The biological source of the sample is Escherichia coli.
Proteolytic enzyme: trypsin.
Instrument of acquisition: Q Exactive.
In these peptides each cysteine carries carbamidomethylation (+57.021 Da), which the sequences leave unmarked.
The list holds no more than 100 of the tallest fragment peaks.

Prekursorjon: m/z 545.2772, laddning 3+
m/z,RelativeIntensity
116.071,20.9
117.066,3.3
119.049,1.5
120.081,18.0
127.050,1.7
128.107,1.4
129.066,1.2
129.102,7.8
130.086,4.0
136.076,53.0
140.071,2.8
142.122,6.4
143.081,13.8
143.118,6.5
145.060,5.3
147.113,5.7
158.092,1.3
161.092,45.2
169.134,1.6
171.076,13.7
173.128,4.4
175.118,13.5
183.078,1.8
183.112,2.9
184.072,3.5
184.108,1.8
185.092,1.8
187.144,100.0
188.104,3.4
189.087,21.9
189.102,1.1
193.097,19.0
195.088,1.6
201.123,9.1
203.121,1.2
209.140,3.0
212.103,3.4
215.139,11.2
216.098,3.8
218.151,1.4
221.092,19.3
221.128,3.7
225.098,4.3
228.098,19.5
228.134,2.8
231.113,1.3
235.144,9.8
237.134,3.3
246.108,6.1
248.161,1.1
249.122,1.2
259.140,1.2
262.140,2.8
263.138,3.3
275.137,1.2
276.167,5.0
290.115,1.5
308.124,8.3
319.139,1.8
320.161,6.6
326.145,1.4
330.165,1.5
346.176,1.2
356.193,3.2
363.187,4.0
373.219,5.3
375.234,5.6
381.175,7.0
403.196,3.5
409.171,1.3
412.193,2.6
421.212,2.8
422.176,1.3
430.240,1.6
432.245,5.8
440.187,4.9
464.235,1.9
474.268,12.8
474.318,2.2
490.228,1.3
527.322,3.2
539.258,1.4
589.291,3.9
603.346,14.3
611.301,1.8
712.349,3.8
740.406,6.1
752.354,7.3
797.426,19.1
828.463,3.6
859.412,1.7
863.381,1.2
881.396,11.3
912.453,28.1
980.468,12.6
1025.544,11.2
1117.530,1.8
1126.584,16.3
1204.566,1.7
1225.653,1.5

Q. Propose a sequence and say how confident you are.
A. TSGYVTLDGHEVVTR
Probability correct: 0.99
Runners-up: none

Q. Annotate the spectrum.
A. [(136.08, "Y immonium"), (161.09, "a2"), (912.45, "y8"), (189.09, "b2"), (228.10, "b3-H2O"), (797.43, "y7"), (1126.58, "y10"), (603.35, "y5"), (171.08, "b2-H2O"), (175.12, "y1"), (1025.54, "y9"), (308.12, "internal SGY"), (381.18, "a4"), (320.16, "internal GYV"), (740.41, "y6"), (246.11, "b3"), (375.23, "y3"), (276.17, "y2"), (1225.65, "y11"), (290.12, "internal SGY-H2O"), (330.17, "internal TLD"), (158.09, "y1-NH3"), (409.17, "b4"), (490.23, "b5-H2O"), (259.14, "y2-NH3")]

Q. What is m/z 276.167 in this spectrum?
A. m/z 276.167 is due to y2, that is, the last 2 residues (TR), charge 1+.

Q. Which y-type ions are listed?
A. y1, y2, y3, y5, y6, y7, y8, y9, y10 and y11.

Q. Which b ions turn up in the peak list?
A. b2, b3 and b4.

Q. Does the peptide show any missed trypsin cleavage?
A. No missed cleavages.